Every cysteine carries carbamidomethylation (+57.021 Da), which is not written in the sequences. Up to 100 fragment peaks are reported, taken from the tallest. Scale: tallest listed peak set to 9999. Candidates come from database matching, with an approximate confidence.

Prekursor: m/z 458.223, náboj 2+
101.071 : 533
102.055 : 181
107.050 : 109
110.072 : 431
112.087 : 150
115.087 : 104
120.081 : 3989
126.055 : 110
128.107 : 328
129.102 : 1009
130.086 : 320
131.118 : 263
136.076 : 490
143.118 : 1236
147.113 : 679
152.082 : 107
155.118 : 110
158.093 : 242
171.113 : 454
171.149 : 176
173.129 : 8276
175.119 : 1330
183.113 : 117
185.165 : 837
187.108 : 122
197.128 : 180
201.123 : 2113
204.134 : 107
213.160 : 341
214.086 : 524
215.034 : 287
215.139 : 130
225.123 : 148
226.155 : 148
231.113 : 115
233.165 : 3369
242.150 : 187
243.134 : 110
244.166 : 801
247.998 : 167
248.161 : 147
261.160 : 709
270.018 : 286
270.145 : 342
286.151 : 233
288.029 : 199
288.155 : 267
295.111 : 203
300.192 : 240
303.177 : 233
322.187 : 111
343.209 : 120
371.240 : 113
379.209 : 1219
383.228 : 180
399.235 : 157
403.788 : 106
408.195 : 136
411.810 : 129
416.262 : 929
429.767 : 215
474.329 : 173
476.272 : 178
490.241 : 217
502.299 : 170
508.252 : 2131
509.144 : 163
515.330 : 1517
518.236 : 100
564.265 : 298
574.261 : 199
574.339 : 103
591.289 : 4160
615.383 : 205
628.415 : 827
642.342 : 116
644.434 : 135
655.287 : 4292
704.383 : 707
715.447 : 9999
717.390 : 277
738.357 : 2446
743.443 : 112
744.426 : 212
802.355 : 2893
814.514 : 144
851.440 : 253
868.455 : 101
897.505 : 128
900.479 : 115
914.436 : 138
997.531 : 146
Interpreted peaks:
mz,ion
175.119,y(1) +R
322.187,y(2) +F
379.209,y(3) +G
508.252,y(4) +E
655.287,y(5) +M(+15.99)
802.355,y(6) +F
261.160,b(2) +LF
408.195,b(3) +M(+15.99)
158.093,y(1)-NH3
490.241,y(4)-H2O
591.289,y(5)-CH4SO
738.357,y(6)-CH4SO
233.165,a(2)
102.055,imm(E)
112.087,imm(R-NH3)
120.081,imm(F)
Peptide matches:
1) LFM(+15.99)EGFR - 99%
Modified residues: oxidation on M3; Elemental formula: C42H62N10O11S; Monoisotopic mass: 914.4320 Da; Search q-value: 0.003; From protein: Protein lin-28 homolog B (LIN28B, Q6ZN17); Protein positions: 69-75; Species: Homo sapiens; Precursor neutral mass: 914.431 Da

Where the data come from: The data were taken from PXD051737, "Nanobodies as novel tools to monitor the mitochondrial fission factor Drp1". The sample derives from Homo sapiens. Protease used: trypsin. Instrument = Q Exactive HF. Note that fragments of known charge are reported as if singly charged.